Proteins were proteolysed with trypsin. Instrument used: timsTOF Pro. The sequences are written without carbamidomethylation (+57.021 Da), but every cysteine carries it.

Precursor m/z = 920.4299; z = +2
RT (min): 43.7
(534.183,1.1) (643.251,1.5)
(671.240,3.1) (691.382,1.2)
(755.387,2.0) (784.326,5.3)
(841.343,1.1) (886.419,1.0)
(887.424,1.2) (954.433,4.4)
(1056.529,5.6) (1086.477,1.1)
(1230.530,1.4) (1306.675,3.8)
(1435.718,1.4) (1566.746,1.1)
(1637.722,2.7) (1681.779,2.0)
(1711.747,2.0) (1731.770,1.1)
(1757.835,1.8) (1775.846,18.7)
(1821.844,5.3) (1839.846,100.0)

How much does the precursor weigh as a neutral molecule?
Evaluating 2 × (m/z − 1.00728) gives 1838.845 Da.

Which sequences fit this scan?
- SADMEHLGIMGPM[Oxidation]IHGK, 95%
- SADMEHLGIM[Oxidation]GPMIHGK, 5%
Positional isomers that this scan does not fully resolve.

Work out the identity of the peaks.
y7 = 755.387 | y8 = 886.419 | y10 = 1056.529 | y12 = 1306.675 | y13 = 1435.718 | y14 = 1566.746 | y15 = 1681.779 | b5 = 534.183 | b6 = 671.240 | b7 = 784.326 | b8 = 841.343 | b9 = 954.433 | y7-CH4SO = 691.382 | a6 = 643.251 | precursor = 1839.846

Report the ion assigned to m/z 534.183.
At m/z 534.183: b5, corresponding to the first 5 residues (SADME), charge 1+.

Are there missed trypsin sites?
Missed cleavages: none.